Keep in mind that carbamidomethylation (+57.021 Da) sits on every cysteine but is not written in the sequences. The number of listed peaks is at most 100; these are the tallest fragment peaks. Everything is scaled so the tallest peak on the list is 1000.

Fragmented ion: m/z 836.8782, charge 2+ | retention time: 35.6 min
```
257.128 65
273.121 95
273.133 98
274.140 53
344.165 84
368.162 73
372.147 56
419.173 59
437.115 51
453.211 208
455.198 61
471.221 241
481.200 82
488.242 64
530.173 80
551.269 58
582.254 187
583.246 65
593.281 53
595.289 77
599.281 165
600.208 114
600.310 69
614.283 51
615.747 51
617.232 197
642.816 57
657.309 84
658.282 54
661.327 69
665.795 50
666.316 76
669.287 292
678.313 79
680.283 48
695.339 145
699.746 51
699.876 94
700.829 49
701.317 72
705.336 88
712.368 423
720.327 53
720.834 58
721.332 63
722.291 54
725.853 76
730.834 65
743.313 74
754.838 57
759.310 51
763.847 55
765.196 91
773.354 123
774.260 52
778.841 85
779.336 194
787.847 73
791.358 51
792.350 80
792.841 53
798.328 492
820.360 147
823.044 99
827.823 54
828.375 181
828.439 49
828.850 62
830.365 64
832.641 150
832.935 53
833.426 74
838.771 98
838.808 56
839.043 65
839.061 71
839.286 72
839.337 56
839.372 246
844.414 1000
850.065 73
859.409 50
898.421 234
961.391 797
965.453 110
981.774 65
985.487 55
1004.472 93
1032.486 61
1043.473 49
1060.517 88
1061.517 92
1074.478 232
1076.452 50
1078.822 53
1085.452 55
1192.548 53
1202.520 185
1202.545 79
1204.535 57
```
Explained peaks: 453.21 -> y(3) +YDR; 582.25 -> y(4) +E; 669.29 -> y(5) +S; 798.33 -> y(6) +E; 961.39 -> y(7) +Y; 481.20 -> y(7)++; 1074.48 -> y(8) +I; 665.80 -> y(10)++ +QQ; 471.22 -> b(4); 599.28 -> b(5) +Q; 712.37 -> b(6) +I; 1004.47 -> b(8) +YE; 273.12 -> y(2)-NH3; 695.34 -> b(6)-NH3
Best match: VNEQQIYESEYDR
Certainty: 99%
Modified residues: none
Theoretical neutral mass: 1671.7376 Da
Backbone bonds with an ion: 8 of 12
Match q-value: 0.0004

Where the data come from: Sample: Adineta vaga. Experimental condition: material: whole animal soluble protein extract. Protein cleavage by trypsin. Recorded on timsTOF Pro.